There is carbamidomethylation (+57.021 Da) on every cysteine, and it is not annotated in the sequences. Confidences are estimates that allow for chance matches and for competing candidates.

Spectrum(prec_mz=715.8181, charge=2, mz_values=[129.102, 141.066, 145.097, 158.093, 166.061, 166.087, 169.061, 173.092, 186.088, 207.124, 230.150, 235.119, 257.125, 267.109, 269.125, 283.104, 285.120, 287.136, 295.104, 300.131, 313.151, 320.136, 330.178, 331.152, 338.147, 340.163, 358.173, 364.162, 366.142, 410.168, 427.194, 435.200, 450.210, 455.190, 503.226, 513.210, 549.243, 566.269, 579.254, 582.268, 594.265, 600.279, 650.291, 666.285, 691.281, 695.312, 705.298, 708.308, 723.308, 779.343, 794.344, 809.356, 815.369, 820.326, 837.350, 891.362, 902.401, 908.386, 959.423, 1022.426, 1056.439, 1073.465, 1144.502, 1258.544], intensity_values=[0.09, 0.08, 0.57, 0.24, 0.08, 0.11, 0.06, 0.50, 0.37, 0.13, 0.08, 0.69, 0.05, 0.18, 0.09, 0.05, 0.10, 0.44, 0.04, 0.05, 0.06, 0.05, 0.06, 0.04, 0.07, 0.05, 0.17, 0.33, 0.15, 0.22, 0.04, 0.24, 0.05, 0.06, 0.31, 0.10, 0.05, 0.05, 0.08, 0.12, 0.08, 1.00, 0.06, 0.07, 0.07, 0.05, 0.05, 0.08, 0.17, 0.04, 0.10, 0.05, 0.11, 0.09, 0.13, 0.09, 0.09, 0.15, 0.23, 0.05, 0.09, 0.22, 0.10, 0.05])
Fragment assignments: y1 (166.087), y4 (503.226), y5 (600.279), y7 (815.369), y8 (902.401), y9 (959.423), y10 (1073.465), y11 (1144.502), y12 (1258.544), b2 (173.092), b3 (287.136), b4 (358.173), y5-H2O (582.268), y10-NH3 (1056.439), b3-H2O (269.125), b4-H2O (340.163), b5-NH3 (455.190), a2 (145.097), a4 (330.178), int(AN-CO) (158.093), int(AN) (186.088), int(PH-CO) (207.124), int(PH) (235.119), int(ANA) (257.125), int(HE) (267.109), int(NAN) (300.131), int(TNP) (313.151), int(HEA-H2O) (320.136), int(HEA) (338.147), int(PHE) (364.162), int(PHEA) (435.200), int(TNPH) (450.210)
Ranked matches:
1. TANANGSTNPHEAF	99%
Monoisotopic mass: 1429.6222 Da
Precursor error: -0.4 ppm
Backbone bonds with an ion: 9 of 13
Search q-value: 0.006
From protein: Major sperm protein (CELE_F53B6.4, Q9XVN1)
Position in protein: 312-325
Organism: Caenorhabditis elegans
Stretches of unproven order: T1-A2, T8-N9, H11-A13

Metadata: Sampled organism(s): Caenorhabditis elegans. Recorded for this sample: strain: syp-4::ha(ie29); gfp::cosa-1(meIs8); genotype: HA-tagged SYP-4, GFP-tagged COSA-1; material: meiotic nuclei from germline; time: young adult (48 hours after L1); medium: peptone-enriched nematode growth medium with E. coli OP50; treatment: bait: anti-HA antibody (SYP-4::HA); extract: anti-HA immunoprecipitation, in-gel digestion. Proteins were subjected to digestion with chymotrypsin.